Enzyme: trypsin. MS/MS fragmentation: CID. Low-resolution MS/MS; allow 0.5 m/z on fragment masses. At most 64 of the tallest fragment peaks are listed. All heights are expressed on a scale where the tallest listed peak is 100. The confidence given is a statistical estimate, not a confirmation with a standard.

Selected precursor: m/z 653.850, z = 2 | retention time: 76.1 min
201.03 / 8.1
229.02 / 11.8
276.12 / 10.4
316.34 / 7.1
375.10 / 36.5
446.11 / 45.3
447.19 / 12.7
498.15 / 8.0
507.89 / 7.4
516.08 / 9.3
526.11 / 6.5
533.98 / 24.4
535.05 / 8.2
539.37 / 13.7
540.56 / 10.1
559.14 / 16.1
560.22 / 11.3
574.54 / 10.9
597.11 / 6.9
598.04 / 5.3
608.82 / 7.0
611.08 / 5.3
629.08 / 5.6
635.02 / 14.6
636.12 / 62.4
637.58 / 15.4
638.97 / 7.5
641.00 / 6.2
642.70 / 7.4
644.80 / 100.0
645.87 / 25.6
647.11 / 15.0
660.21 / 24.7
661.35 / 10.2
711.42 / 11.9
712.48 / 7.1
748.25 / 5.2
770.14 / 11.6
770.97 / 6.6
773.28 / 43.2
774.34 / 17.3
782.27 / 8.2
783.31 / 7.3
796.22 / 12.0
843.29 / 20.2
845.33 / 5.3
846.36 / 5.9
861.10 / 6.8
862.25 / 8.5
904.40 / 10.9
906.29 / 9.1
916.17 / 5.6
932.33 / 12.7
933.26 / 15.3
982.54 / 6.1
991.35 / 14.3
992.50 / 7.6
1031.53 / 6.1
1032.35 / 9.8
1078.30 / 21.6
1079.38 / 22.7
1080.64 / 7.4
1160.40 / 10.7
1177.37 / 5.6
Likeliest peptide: DLSSMLTLAVEK - very strong
PTMs: none | Calculated mass: 1305.6850 Da | Intensity explained: 54% | Cleavages seen: 10 of 11 | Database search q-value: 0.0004 | Order taken from the database: D1-L2
Annotated peaks: {"a2": 201.03, "b2": 229.02, "y2": 276.12, "y3": 375.10, "y4": 446.11, "y4 M+1": 447.19, "b5-H2O": 516.08, "b5": 533.98, "b5 M+1": 535.05, "y5": 559.14, "b6-H2O": 629.08, "parent-H2O++": 644.80, "y6": 660.21, "y6 M+1": 661.35, "b7": 748.25, "y7": 773.28, "y7 M+1": 774.34, "b8-H2O": 843.29, "y8": 904.40, "b9": 932.33, "y9": 991.35, "y9 M+1": 992.50, "b10": 1031.53, "y10": 1078.30, "b11": 1160.40}